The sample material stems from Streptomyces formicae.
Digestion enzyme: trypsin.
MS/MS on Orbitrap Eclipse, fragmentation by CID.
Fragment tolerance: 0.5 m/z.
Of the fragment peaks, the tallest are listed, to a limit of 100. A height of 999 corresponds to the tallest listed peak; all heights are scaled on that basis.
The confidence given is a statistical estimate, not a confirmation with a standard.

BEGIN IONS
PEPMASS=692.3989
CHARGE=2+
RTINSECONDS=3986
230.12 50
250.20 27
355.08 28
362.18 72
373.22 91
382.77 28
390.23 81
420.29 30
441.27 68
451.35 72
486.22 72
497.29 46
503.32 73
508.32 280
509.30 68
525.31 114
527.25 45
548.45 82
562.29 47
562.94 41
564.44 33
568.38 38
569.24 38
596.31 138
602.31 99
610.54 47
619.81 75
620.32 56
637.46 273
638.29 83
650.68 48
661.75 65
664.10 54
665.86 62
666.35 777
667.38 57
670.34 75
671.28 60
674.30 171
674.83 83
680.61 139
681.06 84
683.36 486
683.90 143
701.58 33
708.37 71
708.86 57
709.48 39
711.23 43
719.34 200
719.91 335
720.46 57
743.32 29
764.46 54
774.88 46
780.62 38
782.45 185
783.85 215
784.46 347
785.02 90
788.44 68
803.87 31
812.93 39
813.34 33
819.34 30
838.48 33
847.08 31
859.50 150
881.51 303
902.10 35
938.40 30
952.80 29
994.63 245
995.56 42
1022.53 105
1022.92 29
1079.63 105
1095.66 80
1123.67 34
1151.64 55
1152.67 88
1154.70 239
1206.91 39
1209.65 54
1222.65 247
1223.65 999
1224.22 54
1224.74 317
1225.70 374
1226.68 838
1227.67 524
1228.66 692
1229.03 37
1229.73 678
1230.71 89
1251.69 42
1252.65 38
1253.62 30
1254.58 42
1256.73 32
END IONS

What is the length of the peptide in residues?
A total of 11 residues.

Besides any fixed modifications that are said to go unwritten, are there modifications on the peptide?
Yes, modified as follows: a TMTpro tag on the N-terminus.

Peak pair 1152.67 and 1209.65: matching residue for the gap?
The interval measures 56.98 and matches glycine (G), residue mass 57.02.

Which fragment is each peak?
ion	m/z
b6	881.51
b2-NH3	508.32
b7	994.63
b5	782.45
y9	859.50
b3	596.31
b2	525.31
y10	1022.53
y6	602.31
y4-NH3	373.22
b9	1152.67
y4	390.23
b8	1095.66
y5	503.32
b1	362.18
y5-NH3	486.22
y8	788.44
b2-NH3+i	509.30
b10	1209.65
b5-H2O	764.46
a2	497.29
b7+i	995.56
a3	568.38

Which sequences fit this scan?
1. (+304.21)-GYASVVLTGGR: 99%

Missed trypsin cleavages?
Missed cleavages: none.

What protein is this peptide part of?
6-phosphogluconolactonase (pgl, A0A291Q556), residues 36 to 46.

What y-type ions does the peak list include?
y4, y5, y6, y8, y9 and y10.

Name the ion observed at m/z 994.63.
The signal at m/z 994.63 is annotated b7: the first 7 residues (GYASVVL), charge 1+.